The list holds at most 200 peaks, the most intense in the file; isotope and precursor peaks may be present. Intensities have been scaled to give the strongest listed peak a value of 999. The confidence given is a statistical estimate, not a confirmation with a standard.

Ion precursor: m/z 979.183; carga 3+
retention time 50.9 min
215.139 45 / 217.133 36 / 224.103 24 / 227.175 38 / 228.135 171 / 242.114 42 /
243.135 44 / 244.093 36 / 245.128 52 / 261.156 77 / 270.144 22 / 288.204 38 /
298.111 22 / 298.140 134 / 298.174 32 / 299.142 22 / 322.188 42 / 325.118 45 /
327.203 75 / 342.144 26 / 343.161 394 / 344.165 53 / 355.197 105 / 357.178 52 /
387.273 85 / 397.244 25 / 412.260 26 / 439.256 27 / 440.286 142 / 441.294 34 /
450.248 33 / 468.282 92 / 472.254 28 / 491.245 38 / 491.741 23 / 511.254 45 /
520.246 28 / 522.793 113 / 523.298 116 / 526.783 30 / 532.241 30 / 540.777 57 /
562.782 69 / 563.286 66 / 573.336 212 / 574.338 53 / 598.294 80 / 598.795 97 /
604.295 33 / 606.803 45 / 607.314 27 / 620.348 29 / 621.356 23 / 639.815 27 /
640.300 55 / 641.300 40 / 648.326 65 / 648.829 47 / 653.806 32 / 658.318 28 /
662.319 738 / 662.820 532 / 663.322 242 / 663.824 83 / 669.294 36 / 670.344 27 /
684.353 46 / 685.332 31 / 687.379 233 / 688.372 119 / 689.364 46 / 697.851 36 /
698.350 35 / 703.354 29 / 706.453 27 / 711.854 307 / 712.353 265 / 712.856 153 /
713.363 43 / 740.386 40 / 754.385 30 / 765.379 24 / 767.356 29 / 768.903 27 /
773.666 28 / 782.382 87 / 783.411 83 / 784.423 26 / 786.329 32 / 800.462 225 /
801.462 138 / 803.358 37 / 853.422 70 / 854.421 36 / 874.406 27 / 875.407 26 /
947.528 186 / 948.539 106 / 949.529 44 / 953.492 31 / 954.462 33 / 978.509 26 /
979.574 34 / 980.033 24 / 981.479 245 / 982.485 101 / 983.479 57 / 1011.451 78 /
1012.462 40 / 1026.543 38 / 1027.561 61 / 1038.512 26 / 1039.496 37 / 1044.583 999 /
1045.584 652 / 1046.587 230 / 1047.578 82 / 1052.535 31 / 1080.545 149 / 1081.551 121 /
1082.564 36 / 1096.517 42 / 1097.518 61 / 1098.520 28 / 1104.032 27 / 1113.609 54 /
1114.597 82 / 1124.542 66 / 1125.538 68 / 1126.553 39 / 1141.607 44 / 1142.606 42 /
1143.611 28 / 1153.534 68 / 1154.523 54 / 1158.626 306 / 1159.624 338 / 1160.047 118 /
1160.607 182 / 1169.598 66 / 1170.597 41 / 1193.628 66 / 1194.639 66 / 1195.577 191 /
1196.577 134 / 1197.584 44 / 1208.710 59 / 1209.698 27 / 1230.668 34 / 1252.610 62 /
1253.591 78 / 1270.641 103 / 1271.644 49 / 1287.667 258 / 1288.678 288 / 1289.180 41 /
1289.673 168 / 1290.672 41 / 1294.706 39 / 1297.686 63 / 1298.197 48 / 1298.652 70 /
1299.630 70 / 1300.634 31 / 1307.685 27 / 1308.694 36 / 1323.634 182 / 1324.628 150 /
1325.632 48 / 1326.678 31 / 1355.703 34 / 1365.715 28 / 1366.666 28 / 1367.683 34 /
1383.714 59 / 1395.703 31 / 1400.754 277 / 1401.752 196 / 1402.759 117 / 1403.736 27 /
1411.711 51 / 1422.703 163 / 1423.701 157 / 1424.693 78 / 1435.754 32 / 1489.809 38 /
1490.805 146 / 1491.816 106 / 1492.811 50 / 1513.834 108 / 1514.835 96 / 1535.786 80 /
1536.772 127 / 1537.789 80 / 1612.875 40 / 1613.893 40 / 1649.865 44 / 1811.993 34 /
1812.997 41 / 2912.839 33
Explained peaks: int(IE-CO) at 215.139 | int(PF-CO) at 217.133 | int(II) at 227.175 | b2 at 228.135 | int(IE) at 243.135 | int(EN) at 244.093 | int(PF) at 245.128 | y2 at 288.204 | int(PAE) at 298.140 | int(PAE) isotope at 299.142 | int(AHL) at 322.188 | b3 at 343.161 | b3 isotope at 344.165 | int(IEN) at 357.178 | y3 at 387.273 | int(HLAQ) at 450.248 | int(NPFL) at 472.254 | b5 at 511.254 | y9++ at 522.793 | y9++ isotope at 523.298 | int(PAEYA) at 532.241 | y5 at 573.336 | y5 isotope at 574.338 | b11++ at 598.294 | b11++ isotope at 598.795 | b6 at 640.300 | b6 isotope at 641.300 | b12-NH3++ at 653.806 | int(PFLNGE) at 658.318 | b12++ at 662.319 | b12++ isotope at 662.820 | b12++ 2nd isotope at 663.322 | b12++ 3rd isotope at 663.824 | y6-NH3 at 670.344 | y6 at 687.379 | b13++ at 711.854 | b13++ isotope at 712.353 | b13++ 2nd isotope at 712.856 | b13++ 3rd isotope at 713.363 | y7 at 800.462 | y7 isotope at 801.462 | b7 at 803.358 | y8 at 947.528 | y8 isotope at 948.539 | b9 at 1011.451 | b9 isotope at 1012.462 | y9-NH3 at 1027.561 | y9 at 1044.583 | y9 isotope at 1045.584 | y9 2nd isotope at 1046.587 | b10 at 1124.542 | b10 isotope at 1125.538 | y10-NH3 at 1141.607 | y10-NH3 isotope at 1142.606 | y10-NH3 2nd isotope at 1143.611 | y10 at 1158.626 | y10 isotope at 1159.624 | b11 at 1195.577 | b11 isotope at 1196.577 | b11 2nd isotope at 1197.584 | y11-NH3 at 1270.641 | y11-NH3 isotope at 1271.644 | y11 at 1287.667 | y23-NH3++ at 1288.678 | y23-NH3++ isotope at 1289.180 | b12 at 1323.634 | b12 isotope at 1324.628 | b12 2nd isotope at 1325.632 | y12-NH3 at 1383.714 | y12 at 1400.754 | y12 isotope at 1401.752 | y12 2nd isotope at 1402.759 | b13 at 1422.703 | b13 isotope at 1423.701 | b13 2nd isotope at 1424.693 | y13 at 1513.834 | y13 isotope at 1514.835 | b14 at 1535.786 | y16 at 1811.993 | y16 isotope at 1812.997
Top hit: [Carbamidomethyl]-LGDPAEYAHLAQVIIENPFLNGEVIR (confidence 70%)
Measured neutral mass: 2934.527 Da

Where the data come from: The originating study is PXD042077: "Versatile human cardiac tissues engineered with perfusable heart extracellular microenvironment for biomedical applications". Derived from Sus scrofa domesticus. The sample: material: decellularized heart extracellular matrix hydrogel. Digestion protease: trypsin. Spectra were recorded on Q Exactive HF using HCD fragmentation.